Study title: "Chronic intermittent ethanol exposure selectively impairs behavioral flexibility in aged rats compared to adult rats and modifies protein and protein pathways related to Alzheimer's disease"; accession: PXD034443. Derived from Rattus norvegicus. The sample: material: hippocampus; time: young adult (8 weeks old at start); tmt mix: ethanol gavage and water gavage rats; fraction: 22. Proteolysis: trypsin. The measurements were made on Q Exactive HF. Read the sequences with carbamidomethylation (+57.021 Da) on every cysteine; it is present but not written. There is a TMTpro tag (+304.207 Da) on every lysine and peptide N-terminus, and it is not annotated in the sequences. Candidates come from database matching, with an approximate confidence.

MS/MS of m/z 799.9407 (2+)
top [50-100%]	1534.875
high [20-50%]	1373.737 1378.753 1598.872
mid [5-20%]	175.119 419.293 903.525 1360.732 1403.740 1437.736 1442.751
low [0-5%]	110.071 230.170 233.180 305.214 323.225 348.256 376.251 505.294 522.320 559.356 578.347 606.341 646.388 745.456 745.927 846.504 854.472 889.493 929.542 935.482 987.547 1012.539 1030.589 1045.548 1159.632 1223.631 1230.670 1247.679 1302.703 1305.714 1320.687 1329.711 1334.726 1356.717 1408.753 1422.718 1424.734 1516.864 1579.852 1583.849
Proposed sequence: AETM(ox)TVSSLAIR [probable]
Cleavages seen: 8 of 11
From protein: Band 4.1-like protein 1 (Epb41l1, Q9WTP0)
Protein positions: 696-707
Organism: Rattus norvegicus
Measured neutral mass: 1597.867 Da
Order not shown by the fragments: S8-I11
Ion assignments:
175.119,y1
305.214,tag ion
348.256,a1
376.251,b1
505.294,b2
559.356,y5
578.347,a3
606.341,b3
646.388,y6
745.456,y7
846.504,y8
889.493,b6-CH4SO
929.542,y9-CH4SO
935.482,b6-H2O
1030.589,y10-CH4SO
1159.632,y11-CH4SO
1223.631,y11
1247.679,b10-CH4SO
1598.872,precursor